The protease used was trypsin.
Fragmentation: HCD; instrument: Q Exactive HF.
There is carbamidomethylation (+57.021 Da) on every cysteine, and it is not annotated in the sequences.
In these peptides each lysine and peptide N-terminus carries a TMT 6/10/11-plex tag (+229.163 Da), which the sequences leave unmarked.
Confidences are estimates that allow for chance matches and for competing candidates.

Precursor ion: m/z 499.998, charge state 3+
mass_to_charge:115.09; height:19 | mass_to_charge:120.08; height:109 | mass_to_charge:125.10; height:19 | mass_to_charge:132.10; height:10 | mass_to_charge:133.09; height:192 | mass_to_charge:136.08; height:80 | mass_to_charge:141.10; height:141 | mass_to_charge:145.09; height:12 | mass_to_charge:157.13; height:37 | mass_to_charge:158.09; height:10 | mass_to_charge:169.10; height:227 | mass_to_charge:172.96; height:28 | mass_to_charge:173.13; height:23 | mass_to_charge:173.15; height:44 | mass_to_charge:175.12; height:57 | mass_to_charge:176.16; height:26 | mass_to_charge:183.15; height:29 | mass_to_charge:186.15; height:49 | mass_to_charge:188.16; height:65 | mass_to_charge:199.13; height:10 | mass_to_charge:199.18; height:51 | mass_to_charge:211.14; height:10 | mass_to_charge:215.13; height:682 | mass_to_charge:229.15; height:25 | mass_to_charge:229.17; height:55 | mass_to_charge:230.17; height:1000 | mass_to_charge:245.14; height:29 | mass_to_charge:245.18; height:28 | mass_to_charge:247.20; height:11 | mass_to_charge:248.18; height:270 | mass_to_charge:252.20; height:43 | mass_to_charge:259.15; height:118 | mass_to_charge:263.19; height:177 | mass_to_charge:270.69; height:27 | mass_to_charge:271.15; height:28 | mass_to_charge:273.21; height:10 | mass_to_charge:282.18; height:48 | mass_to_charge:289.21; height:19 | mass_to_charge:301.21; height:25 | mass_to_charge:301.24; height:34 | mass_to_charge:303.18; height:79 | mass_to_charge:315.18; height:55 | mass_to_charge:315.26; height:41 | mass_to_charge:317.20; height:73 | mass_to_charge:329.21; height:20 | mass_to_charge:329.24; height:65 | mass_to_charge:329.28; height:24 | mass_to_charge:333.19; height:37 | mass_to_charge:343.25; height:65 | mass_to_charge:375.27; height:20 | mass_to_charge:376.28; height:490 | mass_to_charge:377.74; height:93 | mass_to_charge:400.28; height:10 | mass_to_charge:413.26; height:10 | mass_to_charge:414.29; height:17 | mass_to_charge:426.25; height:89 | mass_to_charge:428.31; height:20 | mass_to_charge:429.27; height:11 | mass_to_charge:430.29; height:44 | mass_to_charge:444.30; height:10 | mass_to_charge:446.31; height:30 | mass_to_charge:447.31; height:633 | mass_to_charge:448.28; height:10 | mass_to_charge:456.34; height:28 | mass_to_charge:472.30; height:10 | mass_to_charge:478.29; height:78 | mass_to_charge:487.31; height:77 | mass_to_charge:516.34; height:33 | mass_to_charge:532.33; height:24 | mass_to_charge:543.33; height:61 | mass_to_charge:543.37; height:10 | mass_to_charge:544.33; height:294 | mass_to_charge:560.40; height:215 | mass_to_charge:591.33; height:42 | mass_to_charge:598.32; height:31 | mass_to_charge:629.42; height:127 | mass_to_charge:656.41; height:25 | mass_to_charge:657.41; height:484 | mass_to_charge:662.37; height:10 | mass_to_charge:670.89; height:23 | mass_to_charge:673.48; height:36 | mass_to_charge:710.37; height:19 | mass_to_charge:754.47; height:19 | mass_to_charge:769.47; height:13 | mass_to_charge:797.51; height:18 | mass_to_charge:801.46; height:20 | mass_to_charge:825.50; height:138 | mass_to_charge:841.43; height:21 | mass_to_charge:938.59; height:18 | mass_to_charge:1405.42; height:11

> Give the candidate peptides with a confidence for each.
SIGGLPALLAK
Confidence: 0.99

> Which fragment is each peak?
230.17	cleaved tag
282.18	LPA internal
289.21	a1
317.20	b1
376.28	y1
430.29	b2
447.31	y2
487.31	b3
516.34	a4
543.37	y3-NH3
544.33	b4
560.40	y3
629.42	a5
657.41	b5
673.48	y4
754.47	b6
797.51	a7
825.50	b7
938.59	b8